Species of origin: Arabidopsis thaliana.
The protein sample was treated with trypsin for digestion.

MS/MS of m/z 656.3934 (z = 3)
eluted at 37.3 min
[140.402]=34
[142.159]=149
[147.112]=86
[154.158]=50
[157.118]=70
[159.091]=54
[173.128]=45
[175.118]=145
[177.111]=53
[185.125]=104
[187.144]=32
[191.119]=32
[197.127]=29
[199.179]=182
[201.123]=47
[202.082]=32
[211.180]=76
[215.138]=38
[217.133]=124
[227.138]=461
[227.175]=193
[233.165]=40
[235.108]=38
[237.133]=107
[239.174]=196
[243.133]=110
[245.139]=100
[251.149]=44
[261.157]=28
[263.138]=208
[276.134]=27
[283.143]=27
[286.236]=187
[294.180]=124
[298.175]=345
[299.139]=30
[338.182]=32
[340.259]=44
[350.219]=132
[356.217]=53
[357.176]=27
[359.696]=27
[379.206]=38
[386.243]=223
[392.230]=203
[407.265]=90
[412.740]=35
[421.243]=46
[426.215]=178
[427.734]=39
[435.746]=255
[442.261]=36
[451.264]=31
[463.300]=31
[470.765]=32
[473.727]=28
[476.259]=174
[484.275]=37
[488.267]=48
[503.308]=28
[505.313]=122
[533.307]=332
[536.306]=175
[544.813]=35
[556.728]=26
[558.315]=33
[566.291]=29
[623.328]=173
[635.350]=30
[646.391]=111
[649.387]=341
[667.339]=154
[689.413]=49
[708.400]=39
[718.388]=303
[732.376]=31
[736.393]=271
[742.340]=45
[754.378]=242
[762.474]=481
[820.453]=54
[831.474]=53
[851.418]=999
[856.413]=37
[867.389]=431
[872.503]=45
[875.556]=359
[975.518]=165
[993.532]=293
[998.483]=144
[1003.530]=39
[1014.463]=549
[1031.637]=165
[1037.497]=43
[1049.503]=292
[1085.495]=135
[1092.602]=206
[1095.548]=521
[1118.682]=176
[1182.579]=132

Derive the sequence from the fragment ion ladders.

A neutral mass of 1966.158 Da follows from the precursor at m/z 656.3934 with charge 3+.

The y ions, taken from the C-terminus, build up from water plus a proton (19.018):
y1 147.112: +128.094 = K
y2 294.180: +147.068 = F
y3 407.265: +113.085 = L/I
y4 536.306: +129.041 = E
y5 649.387: +113.081 = L/I
y6 762.474: +113.087 = L/I
y7 875.556: +113.082 = L/I
y9 1031.637: +156.081 = maybe G + V; order not shown
y10 1118.682: +87.045 = S
Whole peptide (MH+) minus the last y ion: 848.48 = a gap (residues unknown)

Start at 1.007 (a proton) and follow the b series from the N-terminus:
b2 237.133: +236.126 = maybe H + V; order not shown
b3 350.219: +113.086 = L/I
b4 463.300: +113.081 = L/I
b6 635.350: +172.050 = maybe D + G; order not shown
b7 736.393: +101.043 = T
b? 993.532: +257.139 = maybe E + K, or R + T; order not shown
b? 1092.602: +99.070 = V

The complement of y 1118.682 lies 113.10 from b 736.393: L/I
The complement of y 1031.637 lies 57.00 from b 993.532: G

From these steps alone: <gap 236.126>LL<gap 172.050>TLSGVLLLELFK. Leu and Ile weigh the same, so both are written L.

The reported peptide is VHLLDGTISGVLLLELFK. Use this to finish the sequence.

236.126 Da is VH, whose residues add up to 236.127.
172.050 Da is DG, whose residues add up to 172.048.
Whole peptide: calculated 1966.150 Da, measured 1966.158.

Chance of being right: 99%
What each peak is: y6 (762.474), y7 (875.556), y5 (649.387), b7-H2O (718.388), b10 (993.532), b7 (736.393), b11 (1092.602), y10 (1118.682), y4 (536.306), b10-H2O (975.518), y9 (1031.637), b3 (350.219), y2 (294.180), b2 (237.133), y3 (407.265), y1 (147.112), int LLE (356.217), b8-H2O (831.474), b10-H2O 2+ (488.267), int LLL (340.259), a7 (708.400), b4 (463.300), b6 (635.350), b7-H2O 2+ (359.696)